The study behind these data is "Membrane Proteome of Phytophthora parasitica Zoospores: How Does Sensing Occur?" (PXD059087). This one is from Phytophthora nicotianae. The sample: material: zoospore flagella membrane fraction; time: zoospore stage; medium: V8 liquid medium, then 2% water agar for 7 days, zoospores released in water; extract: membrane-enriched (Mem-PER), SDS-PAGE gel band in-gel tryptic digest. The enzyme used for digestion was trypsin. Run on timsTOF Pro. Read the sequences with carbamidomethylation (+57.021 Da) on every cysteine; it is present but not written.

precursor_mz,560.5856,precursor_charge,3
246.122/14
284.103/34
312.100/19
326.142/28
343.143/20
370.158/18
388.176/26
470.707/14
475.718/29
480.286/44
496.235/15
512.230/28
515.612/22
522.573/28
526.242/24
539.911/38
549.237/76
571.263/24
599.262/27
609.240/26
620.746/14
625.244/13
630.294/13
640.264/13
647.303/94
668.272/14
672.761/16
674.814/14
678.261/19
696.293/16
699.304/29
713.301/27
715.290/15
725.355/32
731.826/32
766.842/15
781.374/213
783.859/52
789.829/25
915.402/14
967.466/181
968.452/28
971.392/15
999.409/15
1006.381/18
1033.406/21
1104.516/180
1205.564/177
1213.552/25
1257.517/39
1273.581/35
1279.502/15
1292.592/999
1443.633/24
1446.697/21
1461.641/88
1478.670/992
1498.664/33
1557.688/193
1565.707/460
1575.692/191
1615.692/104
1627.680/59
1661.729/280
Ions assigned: b3-H2O 370.158, y8-NH3++ 475.718, y4 480.286, int(WSTH) 512.230, y13+++ 522.573, b11-NH3++ 620.746, b6 713.301, y7 781.374, y8 967.466, y9 1104.516, y10 1205.564, b11 1257.517, y11 1292.592, y12-NH3 1461.641, y12 1478.670, y13 1565.707
ID: NSWSTHWGEDGYIK
Reliability: 99%
Precursor error: -1.6 ppm | Intensity explained: 65% | Bonds covered: 9 of 13 | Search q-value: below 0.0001 | Order not fixed by the main ion series: G8-D10, Y12-K14